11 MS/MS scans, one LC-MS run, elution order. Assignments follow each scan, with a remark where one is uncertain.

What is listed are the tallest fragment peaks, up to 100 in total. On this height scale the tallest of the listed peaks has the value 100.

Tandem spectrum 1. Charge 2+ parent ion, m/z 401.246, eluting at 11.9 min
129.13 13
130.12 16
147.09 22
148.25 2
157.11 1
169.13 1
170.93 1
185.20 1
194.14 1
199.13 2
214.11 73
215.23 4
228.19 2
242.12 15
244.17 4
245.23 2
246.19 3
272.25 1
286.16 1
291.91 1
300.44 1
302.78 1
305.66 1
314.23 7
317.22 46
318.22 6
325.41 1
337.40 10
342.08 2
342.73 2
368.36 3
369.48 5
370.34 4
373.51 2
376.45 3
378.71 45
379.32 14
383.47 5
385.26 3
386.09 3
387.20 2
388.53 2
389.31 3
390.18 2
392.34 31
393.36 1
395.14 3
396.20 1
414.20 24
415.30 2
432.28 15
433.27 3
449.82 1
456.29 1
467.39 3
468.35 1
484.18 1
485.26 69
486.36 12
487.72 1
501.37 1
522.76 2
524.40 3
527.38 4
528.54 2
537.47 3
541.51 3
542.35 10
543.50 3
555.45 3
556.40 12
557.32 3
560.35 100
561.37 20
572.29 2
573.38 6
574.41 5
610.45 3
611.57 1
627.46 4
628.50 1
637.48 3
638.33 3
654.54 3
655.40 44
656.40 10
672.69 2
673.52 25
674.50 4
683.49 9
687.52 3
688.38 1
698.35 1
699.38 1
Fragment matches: 129.13 -> b1, 130.12 -> y1-NH3, 147.09 -> y1, 214.11 -> a2, 242.12 -> b2, 246.19 -> y2, 317.22 -> y3, 337.40 -> y6²⁺, 392.34 -> parent-H2O²⁺, 414.20 -> y4-H2O, 415.30 -> y4-H2O iso1, 432.28 -> y4, 433.27 -> y4 iso1, 485.26 -> b4, 486.36 -> b4 iso1, 542.35 -> y5-H2O, 543.50 -> y5-H2O iso1, 556.40 -> b5, 557.32 -> b5 iso1, 560.35 -> y5, 561.37 -> y5 iso1, 637.48 -> b6-H2O, 655.40 -> b6, 673.52 -> y6, 674.50 -> y6 iso1
Suggested sequence: [+57.0215]-ALKDAVK
Assignment confidence: 0.90
Bonds covered: 6 of 6

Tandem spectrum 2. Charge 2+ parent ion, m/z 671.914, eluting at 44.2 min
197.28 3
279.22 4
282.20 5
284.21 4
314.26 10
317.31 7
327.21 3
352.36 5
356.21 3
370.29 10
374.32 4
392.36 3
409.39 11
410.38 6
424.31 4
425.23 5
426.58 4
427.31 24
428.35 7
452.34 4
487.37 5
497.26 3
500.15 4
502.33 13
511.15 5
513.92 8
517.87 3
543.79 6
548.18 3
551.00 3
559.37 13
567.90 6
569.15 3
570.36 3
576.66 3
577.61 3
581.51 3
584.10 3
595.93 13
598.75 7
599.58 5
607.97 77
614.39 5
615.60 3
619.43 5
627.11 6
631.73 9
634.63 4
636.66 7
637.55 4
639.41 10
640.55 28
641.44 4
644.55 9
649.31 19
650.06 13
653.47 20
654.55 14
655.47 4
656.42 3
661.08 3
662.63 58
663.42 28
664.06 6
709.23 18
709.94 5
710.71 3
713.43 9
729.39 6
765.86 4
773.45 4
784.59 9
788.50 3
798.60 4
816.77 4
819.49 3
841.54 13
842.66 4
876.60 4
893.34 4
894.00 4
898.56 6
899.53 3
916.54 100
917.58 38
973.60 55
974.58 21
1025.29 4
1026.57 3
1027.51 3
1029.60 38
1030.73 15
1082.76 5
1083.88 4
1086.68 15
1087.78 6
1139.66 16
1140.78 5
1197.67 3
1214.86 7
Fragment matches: none
Suggested sequence: unidentified

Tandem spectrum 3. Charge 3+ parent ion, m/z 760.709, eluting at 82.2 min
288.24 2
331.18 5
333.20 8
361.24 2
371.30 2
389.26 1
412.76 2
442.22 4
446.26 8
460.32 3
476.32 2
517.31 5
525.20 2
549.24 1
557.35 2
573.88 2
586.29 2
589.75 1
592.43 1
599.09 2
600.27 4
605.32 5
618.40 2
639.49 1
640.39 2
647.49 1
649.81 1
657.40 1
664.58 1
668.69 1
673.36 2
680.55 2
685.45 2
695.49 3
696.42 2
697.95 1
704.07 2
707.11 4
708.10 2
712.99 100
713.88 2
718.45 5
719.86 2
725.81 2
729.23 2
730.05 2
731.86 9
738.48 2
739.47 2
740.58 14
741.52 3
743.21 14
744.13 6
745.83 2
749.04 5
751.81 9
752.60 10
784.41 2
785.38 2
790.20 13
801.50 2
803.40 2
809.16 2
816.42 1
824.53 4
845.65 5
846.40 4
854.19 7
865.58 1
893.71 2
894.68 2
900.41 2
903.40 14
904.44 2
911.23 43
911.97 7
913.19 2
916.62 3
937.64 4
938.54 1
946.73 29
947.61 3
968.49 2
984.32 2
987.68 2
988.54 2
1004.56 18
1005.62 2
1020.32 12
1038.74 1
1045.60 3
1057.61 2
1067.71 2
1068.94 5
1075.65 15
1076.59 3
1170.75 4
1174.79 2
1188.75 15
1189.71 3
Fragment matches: 442.22 -> b5-H2O, 460.32 -> b5, 695.49 -> y5, 712.99 -> y18³⁺, 740.58 -> y12²⁺, 790.20 -> y13²⁺, 824.53 -> y6, 854.19 -> y14²⁺, 911.23 -> y15²⁺, 946.73 -> y16²⁺, 1020.32 -> y17²⁺
Suggested sequence: SGPFANQVGEVQEIETDK[+57.0215]FK
Assignment confidence: 0.40
Not ruled out: SGPFANQVGEVQEIETD[+57.0215]KFK (confidence 0.20); SGPFANQVGEVQEIETDKFK[+57.0215] (confidence 0.05); none of these (confidence 0.35)

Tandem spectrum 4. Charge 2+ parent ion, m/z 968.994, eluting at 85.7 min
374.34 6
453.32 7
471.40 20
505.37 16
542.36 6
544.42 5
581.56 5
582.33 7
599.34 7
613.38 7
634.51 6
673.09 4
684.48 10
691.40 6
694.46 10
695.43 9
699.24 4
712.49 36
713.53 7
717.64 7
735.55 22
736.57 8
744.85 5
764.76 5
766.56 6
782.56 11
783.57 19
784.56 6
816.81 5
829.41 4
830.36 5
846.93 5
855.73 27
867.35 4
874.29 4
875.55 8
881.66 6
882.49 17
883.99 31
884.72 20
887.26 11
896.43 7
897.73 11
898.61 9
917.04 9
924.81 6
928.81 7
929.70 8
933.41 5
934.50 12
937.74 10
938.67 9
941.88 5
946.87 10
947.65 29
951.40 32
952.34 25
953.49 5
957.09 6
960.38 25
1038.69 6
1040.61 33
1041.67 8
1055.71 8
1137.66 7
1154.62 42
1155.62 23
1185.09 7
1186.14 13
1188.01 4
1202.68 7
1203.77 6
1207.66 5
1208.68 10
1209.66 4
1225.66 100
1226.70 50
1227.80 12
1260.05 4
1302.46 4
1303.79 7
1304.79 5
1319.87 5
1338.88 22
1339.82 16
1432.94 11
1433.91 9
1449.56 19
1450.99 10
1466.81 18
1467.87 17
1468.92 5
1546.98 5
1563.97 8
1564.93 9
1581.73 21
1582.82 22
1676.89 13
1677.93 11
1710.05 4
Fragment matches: 374.34 -> y3, 453.32 -> b4-H2O, 471.40 -> b4, 505.37 -> y4, 582.33 -> b5-NH3, 599.34 -> b5, 613.38 -> y11²⁺, 634.51 -> y5, 684.48 -> a6, 694.46 -> b6-H2O, 712.49 -> b6, 713.53 -> b6 iso1, 735.55 -> y6, 736.57 -> y6 iso1, 766.56 -> b7-NH3, 782.56 -> b14²⁺ or y14-H2O²⁺, 783.57 -> b7, 784.56 -> b7 iso1, 855.73 -> y15²⁺, 882.49 -> y7, 883.99 -> y16²⁺, 960.38 -> parent-H2O²⁺, 1038.69 -> b10-NH3, 1040.61 -> y9, 1041.67 -> y9 iso1, 1055.71 -> b10, 1137.66 -> y10-NH3, 1154.62 -> y10, 1155.62 -> y10 iso1, 1202.68 -> b11, 1203.77 -> b11 iso1, 1207.66 -> y11-H2O, 1208.68 -> y11-NH3, 1209.66 -> y11-NH3 iso1, 1225.66 -> y11, 1226.70 -> y11 iso1, 1303.79 -> b12, 1304.79 -> b12 iso1, 1338.88 -> y12, 1339.82 -> y12 iso1, 1432.94 -> b13, 1433.91 -> b13 iso1, 1466.81 -> y13, 1467.87 -> y13 iso1, 1581.73 -> y14, 1582.82 -> y14 iso1, 1676.89 -> b15, 1677.93 -> b15 iso1, 1710.05 -> y15
Suggested sequence: [+57.0215]-IGKDQIANASFTEMLNK
Assignment confidence: 0.85
Not ruled out: none of these (confidence 0.15)
Bonds covered: 14 of 16

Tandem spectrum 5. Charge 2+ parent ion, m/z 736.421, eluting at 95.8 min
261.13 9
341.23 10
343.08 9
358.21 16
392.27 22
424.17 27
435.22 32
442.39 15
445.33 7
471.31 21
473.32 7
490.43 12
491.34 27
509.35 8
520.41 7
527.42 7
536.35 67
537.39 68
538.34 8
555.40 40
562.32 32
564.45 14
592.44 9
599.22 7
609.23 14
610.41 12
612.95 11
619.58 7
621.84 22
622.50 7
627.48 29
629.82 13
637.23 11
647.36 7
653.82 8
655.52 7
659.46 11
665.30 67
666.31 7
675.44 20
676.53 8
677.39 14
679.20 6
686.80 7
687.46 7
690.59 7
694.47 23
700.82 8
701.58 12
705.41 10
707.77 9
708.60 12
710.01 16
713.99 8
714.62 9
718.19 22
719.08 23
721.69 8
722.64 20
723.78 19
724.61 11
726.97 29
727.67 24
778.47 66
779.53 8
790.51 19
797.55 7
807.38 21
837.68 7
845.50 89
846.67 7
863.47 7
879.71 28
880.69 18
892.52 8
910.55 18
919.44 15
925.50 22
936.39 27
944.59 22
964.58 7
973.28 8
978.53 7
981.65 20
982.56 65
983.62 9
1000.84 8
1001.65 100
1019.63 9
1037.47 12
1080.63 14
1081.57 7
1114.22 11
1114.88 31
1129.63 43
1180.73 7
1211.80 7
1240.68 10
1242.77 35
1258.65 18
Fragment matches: none
Suggested sequence: unknown

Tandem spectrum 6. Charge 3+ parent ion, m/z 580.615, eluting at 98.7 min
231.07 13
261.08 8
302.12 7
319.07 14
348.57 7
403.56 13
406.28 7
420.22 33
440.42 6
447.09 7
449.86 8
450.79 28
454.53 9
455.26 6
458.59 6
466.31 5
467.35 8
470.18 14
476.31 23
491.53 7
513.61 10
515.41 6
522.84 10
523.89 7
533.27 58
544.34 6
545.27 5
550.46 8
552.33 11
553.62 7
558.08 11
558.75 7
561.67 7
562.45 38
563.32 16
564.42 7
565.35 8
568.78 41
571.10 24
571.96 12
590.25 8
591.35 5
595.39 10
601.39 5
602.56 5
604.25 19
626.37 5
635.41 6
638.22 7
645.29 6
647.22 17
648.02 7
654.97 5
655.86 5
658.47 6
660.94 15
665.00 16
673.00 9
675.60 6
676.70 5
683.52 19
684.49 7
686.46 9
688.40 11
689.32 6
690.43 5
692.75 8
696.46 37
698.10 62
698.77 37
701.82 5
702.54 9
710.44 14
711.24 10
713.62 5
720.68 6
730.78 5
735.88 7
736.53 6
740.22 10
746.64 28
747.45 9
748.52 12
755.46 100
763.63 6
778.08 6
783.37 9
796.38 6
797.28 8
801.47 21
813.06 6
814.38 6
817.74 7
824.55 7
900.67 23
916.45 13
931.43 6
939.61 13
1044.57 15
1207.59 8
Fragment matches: 231.07 -> b2, 319.07 -> y3, 420.22 -> y4, 447.09 -> b4, 449.86 -> b8-H2O²⁺, 470.18 -> y8²⁺, 515.41 -> y5-H2O, 522.84 -> b9²⁺, 533.27 -> y5, 595.39 -> b10-H2O²⁺, 604.25 -> b10²⁺, 647.22 -> y11²⁺, 660.94 -> b11²⁺, 688.40 -> b6, 689.32 -> b6 iso1, 696.46 -> y6, 698.10 -> y12²⁺, 702.54 -> b12-H2O²⁺, 746.64 -> y13-H2O²⁺, 755.46 -> y13²⁺, 797.28 -> b14²⁺, 801.47 -> b7, 813.06 -> y14²⁺, 824.55 -> y7, 916.45 -> b8, 939.61 -> y8, 1044.57 -> b9, 1207.59 -> b10
Suggested sequence: DDDTKLIDQYLTN[+0.9840]GK
Assignment confidence: 0.95
Bonds covered: 12 of 14

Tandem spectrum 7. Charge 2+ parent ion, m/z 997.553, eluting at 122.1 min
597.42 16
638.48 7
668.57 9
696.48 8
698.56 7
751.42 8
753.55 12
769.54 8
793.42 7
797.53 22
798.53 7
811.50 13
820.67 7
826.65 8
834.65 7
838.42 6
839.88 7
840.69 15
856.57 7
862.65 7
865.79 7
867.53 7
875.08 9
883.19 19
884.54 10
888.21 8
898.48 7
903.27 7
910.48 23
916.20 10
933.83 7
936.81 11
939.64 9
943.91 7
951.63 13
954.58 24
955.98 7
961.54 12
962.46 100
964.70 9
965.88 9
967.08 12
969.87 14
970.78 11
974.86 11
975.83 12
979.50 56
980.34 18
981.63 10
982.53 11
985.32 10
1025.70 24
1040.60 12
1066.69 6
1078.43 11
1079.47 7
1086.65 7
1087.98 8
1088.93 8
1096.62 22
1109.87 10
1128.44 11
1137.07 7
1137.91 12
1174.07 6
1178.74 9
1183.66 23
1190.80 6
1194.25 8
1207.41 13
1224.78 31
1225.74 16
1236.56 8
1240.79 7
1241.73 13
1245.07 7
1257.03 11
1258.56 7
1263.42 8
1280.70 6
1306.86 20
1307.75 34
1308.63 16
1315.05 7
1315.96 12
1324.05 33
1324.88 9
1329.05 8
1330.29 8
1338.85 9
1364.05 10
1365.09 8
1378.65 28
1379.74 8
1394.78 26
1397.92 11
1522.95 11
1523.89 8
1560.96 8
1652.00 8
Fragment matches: 597.42 -> y5, 696.48 -> y6, 698.56 -> b7, 753.55 -> y7, 811.50 -> b8, 840.69 -> y8, 898.48 -> b9, 951.63 -> b10-H2O, 954.58 -> y9, 962.46 -> y19²⁺, 969.87 -> b10, 1025.70 -> y10, 1040.60 -> b11, 1096.62 -> y11, 1183.66 -> y12, 1224.78 -> b13-NH3, 1225.74 -> b13-NH3 iso1, 1241.73 -> b13, 1280.70 -> b14-H2O, 1397.92 -> b15, 1560.96 -> b16
Suggested sequence: AVILTSLLSAANSGVYTTGR
Assignment confidence: 0.99
Bonds covered: 11 of 19

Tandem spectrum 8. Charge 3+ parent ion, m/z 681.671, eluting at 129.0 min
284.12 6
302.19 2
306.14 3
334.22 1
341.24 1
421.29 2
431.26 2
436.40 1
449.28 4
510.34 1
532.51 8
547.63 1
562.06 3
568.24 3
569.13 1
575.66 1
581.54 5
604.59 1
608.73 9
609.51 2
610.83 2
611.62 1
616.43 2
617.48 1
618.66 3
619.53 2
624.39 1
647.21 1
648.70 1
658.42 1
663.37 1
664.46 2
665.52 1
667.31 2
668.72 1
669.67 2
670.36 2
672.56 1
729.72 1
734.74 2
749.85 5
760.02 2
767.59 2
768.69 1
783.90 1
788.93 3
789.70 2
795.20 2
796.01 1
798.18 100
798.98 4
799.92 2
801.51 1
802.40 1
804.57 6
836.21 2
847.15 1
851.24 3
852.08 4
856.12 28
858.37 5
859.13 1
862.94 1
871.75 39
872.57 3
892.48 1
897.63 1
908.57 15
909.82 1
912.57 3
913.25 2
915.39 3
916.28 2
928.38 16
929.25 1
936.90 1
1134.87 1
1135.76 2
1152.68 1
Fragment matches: 284.12 -> b3-H2O, 302.19 -> b3, 421.29 -> a4, 431.26 -> b4-H2O, 449.28 -> b4, 532.51 -> y14³⁺, 562.06 -> y10²⁺, 581.54 -> y15³⁺, 608.73 -> b11²⁺, 618.66 -> y11²⁺, 788.93 -> y14-H2O²⁺, 798.18 -> y14²⁺, 871.75 -> y15²⁺, 928.38 -> y8, 929.25 -> y8 iso1
Suggested sequence: STIFPN[+0.9840]FIGHTFAVYDGR
Assignment confidence: 0.45
Not ruled out: none of these (confidence 0.55)

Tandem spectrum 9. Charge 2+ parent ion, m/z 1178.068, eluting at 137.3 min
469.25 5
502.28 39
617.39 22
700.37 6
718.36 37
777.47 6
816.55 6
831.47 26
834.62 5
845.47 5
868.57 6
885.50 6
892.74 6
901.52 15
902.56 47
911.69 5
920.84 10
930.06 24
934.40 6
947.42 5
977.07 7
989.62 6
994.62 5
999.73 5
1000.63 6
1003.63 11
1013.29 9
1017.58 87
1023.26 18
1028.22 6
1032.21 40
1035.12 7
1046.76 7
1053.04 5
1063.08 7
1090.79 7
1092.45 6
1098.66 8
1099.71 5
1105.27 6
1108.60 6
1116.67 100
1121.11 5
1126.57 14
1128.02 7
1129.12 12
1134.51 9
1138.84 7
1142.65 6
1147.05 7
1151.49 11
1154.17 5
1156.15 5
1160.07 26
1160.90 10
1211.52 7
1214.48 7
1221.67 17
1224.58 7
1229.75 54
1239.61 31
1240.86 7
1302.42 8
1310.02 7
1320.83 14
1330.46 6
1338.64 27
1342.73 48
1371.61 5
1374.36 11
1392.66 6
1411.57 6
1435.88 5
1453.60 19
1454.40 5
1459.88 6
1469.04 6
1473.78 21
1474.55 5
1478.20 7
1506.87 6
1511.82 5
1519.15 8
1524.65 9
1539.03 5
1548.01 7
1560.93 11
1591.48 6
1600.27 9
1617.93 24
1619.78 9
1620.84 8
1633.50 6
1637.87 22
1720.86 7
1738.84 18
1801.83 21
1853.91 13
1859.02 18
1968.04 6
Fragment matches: 469.25 -> a4, 502.28 -> y4, 617.39 -> y5, 700.37 -> y6-H2O, 718.36 -> y6, 777.47 -> b8-H2O, 831.47 -> y7, 885.50 -> y8-NH3, 901.52 -> y17²⁺, 902.56 -> y8, 930.06 -> y18²⁺, 1003.63 -> y19²⁺, 1017.58 -> y9, 1023.26 -> y20-H2O²⁺, 1032.21 -> y20²⁺, 1108.60 -> b11-H2O, 1116.67 -> y10, 1126.57 -> b11, 1221.67 -> b12-H2O, 1229.75 -> y11, 1239.61 -> b12, 1338.64 -> b13, 1342.73 -> y12, 1453.60 -> b14, 1473.78 -> y13, 1506.87 -> b15-H2O, 1524.65 -> b15, 1560.93 -> y14, 1617.93 -> y15, 1619.78 -> b16-H2O, 1620.84 -> b16-H2O iso1, 1637.87 -> b16, 1720.86 -> b17-H2O, 1738.84 -> b17, 1801.83 -> y17, 1853.91 -> b18, 1859.02 -> y18, 1968.04 -> b19
Suggested sequence: YEGFGPSGSMLIVDALTN[+0.9840]NVNR
Assignment confidence: 0.75
Not ruled out: YEGFGPSGSMLIVDALTNN[+0.9840]VNR (confidence 0.10); YEGFGPSGSMLIVDALTNNVN[+0.9840]R (confidence 0.10)

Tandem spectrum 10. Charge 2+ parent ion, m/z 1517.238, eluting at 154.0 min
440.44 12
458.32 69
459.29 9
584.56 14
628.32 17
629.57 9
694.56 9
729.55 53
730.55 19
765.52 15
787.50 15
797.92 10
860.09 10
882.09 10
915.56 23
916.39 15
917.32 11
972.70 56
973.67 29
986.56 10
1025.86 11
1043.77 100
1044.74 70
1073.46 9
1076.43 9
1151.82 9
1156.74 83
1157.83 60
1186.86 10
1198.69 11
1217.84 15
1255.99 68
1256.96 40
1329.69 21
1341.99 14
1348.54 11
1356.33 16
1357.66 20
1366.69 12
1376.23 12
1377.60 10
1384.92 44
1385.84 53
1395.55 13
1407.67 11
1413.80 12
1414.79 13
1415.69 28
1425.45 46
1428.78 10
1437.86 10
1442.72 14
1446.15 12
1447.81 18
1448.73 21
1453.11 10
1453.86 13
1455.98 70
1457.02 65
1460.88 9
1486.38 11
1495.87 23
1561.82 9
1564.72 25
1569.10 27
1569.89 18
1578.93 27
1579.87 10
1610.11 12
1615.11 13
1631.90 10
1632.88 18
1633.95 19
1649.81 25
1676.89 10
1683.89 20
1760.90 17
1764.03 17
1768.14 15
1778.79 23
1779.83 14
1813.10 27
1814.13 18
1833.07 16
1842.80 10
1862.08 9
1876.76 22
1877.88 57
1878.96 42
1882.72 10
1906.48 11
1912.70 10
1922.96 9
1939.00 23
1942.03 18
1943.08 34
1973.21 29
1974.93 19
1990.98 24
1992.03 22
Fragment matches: 440.44 -> y4-H2O, 458.32 -> y4, 459.29 -> y4 iso1, 628.32 -> y6, 729.55 -> y7, 730.55 -> y7 iso1, 787.50 -> b8-H2O, 915.56 -> y8, 916.39 -> y8 iso1, 972.70 -> y9, 973.67 -> y9 iso1, 1043.77 -> y10, 1044.74 -> y10 iso1, 1156.74 -> y11, 1157.83 -> y11 iso1, 1255.99 -> y12, 1256.96 -> y12 iso1, 1384.92 -> y13, 1447.81 -> b14-H2O, 1448.73 -> b14-NH3, 1455.98 -> y14, 1457.02 -> y14 iso1, 1561.82 -> b15-NH3, 1569.10 -> y15, 1578.93 -> b15, 1579.87 -> b15 iso1, 1631.90 -> b16-H2O, 1632.88 -> b16-NH3, 1633.95 -> b16-NH3 iso1, 1649.81 -> b16, 1683.89 -> y16, 1760.90 -> b17-H2O, 1778.79 -> b17, 1779.83 -> b17 iso1, 1813.10 -> y17, 1814.13 -> y17 iso1, 1877.88 -> b18, 1878.96 -> b18 iso1, 1942.03 -> y18, 1990.98 -> b19, 1992.03 -> b19 iso1
Suggested sequence: NAQN[+0.9840]GMSTSLSEEDIAEVIAGWTGIPLTK
Assignment confidence: 0.60
Not ruled out: N[+0.9840]AQNGMSTSLSEEDIAEVIAGWTGIPLTK (confidence 0.25); NAQ[+0.9840]NGMSTSLSEEDIAEVIAGWTGIPLTK (confidence 0.05)

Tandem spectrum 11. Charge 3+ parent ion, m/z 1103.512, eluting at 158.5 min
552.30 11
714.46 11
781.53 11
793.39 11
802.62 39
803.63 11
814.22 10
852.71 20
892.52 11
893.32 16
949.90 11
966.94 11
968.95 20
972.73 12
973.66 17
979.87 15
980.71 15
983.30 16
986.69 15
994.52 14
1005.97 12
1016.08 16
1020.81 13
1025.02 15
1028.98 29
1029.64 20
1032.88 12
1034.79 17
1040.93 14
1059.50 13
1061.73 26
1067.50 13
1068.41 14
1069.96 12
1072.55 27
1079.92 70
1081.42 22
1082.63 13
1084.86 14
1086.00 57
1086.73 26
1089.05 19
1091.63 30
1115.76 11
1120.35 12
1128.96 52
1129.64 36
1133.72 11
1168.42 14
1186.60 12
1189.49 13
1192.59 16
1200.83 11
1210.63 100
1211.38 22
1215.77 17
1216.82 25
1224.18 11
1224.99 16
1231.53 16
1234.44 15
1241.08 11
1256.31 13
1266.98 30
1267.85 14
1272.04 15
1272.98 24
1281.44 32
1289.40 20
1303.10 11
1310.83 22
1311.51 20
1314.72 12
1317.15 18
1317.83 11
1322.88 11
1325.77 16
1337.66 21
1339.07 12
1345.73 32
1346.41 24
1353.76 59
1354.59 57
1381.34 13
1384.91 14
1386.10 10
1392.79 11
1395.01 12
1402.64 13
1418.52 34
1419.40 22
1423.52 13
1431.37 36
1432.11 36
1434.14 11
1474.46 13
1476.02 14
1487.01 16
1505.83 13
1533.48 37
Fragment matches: none
Suggested sequence: unassigned

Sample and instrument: The sample material stems from Staphylococcus aureus subsp. aureus str. Newman. Conditions of this sample: strain: Newman; material: cells; medium: chemically defined medium without methionine; treatment: methionine addition after methionine deprivation; dose: 10 mM methionine; time: 240 min after methionine addition; method: Orbitrap Elite, label-free. Proteolytic enzyme: trypsin. Method used for fragmentation: CID. Expect fragment mass errors of up to 0.5 m/z.